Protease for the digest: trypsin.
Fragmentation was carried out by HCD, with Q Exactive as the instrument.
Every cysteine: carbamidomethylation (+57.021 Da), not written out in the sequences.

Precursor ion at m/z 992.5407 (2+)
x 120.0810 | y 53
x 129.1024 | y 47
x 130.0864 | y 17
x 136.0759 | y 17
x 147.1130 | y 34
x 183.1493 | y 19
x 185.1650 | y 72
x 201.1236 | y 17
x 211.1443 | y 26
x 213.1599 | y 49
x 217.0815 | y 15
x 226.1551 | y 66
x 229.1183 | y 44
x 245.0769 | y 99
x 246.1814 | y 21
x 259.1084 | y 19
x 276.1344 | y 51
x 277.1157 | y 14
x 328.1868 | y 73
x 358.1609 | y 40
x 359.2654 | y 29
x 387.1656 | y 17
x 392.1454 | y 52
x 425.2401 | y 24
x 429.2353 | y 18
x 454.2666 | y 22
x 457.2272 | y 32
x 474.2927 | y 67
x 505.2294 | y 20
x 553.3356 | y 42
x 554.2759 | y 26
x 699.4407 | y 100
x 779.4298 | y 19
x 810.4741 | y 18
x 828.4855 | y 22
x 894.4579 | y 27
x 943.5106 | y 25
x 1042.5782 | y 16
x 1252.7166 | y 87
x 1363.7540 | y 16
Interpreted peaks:
y_1+ 147.11
y_2+ 246.18
y_3+ 359.27
y_4+ 474.29
y_6+ 699.44
y_7+ 828.49
y_8+ 943.51
y_9+ 1042.58
y_11+ 1252.72
b_2+ 213.16
b_3+ 328.19
b_4+ 457.23
y_1-H2O+ 129.10
y_1-NH3+ 130.09
y_7-H2O+ 810.47
y_12-NH3+ 1363.75
a_2+ 185.17
a_4+ 429.24
int(PL-CO) 183.15
int(LD-CO) 201.12
int(PL) 211.14
int(DE-CO) 217.08
int(PK) 226.16
int(LD) 229.12
int(DE) 245.08
int(FQ) 276.13
int(LDE) 358.16
int(DEF) 392.15
int(PLVD) 425.24
int(PKN[Deamidated]L) 454.27
int(LDEF) 505.23
int(PKN[Deamidated]LV) 553.34
F immonium 120.08
Proposed peptide: VLDEFQPLVDEPKN[Deamidated]LVK, 0.98
Mods: deamidation on N14 | Monoisotopic mass: 1983.0565 Da | Precursor error: +5.2 ppm | Explained intensity: 91% | Backbone bonds with an ion: 12 of 16 | Residues the ladder does not order: V1-L2, F5-Q6, P7-L8, P12-K13